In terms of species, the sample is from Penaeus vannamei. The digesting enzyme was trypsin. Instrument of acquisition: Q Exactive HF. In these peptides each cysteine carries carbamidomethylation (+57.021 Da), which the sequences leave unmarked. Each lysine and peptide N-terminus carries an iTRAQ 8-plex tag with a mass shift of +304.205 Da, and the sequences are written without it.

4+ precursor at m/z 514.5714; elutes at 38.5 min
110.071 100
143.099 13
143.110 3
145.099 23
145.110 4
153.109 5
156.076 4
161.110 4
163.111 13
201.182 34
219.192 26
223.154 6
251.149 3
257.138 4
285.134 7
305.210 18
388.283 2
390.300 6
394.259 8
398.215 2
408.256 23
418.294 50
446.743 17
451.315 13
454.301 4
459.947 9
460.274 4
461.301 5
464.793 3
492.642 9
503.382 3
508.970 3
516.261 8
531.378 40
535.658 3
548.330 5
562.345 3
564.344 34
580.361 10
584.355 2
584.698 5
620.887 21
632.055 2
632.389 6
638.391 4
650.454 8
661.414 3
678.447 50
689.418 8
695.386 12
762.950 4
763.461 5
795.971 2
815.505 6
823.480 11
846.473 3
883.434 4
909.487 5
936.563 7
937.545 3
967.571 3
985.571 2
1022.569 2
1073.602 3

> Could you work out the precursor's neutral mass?
Neutral mass: 2054.256 Da; formula: (m/z − 1.00728) × 4.

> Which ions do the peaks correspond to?
110.07 = imm H | 223.15 = int HI-CO | 251.15 = int HI | 257.14 = int FH-CO | 285.13 = int FH | 305.21 = intact tag | 390.30 = a1 | 398.22 = int IFH | 408.26 = b4²⁺ | 418.29 = b1 | 451.32 = y1 | 454.30 = b6³⁺ | 459.95 = y6³⁺ | 464.79 = b5²⁺ | 492.64 = b7³⁺ | 503.38 = a2 | 508.97 = y7³⁺ | 531.38 = b2 | 535.66 = b8³⁺ | 548.33 = int KD | 562.35 = y2-H2O | 564.34 = y4²⁺ | 580.36 = y2 | 620.89 = y5²⁺ | 650.45 = a3 | 661.41 = int IKD | 678.45 = b3 | 689.42 = y6²⁺ | 695.39 = y3 | 762.95 = y7²⁺ | 815.51 = b4

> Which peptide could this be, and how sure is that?
IIFHIKDEK
Chance of being right: 0.99

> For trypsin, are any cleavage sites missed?
1, namely after K6.

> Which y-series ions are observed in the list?
y1, y2, y3, y4, y5, y6 and y7.